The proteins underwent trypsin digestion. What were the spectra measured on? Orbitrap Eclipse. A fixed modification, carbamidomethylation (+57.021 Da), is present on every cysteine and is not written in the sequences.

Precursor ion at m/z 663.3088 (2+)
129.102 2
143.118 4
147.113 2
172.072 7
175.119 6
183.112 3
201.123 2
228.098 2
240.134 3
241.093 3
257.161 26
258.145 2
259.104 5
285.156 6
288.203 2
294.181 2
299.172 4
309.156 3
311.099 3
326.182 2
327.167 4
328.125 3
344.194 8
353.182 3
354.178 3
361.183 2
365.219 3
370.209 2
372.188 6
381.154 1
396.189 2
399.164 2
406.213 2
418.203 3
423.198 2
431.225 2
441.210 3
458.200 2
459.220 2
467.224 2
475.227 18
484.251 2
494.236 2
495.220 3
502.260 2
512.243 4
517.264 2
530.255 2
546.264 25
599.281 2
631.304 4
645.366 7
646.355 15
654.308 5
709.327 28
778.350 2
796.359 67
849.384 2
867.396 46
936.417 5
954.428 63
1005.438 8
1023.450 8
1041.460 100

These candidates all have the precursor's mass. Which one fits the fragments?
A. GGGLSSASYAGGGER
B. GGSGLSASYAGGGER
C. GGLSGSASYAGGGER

GGGLSSASYAGGGER (A). Totals of matched b and y ions: 15 for A, 13 for B and 12 for C.

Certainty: 99%
Fragment assignments: 172.07 b3, 175.12 y1, 183.11 LS-H2O internal, 201.12 LS internal, 240.13 GLS-H2O internal, 257.16 a4, 258.15 GLS internal, 285.16 b4, 344.19 a5, 354.18 b5-H2O, 361.18 y3, 372.19 b5, 418.20 y4, 431.23 a6, 441.21 b6-H2O, 458.20 y5-NH3, 459.22 b6, 475.23 y5, 502.26 a7, 512.24 b7-H2O, 530.26 b7, 546.26 y6, 599.28 b8-H2O, 654.31 prec-H2O 2+, 709.33 y7, 778.35 y8-H2O, 796.36 y8, 849.38 y9-H2O, 867.40 y9, 936.42 y10-H2O, 954.43 y10, 1023.45 y11-H2O, 1041.46 y11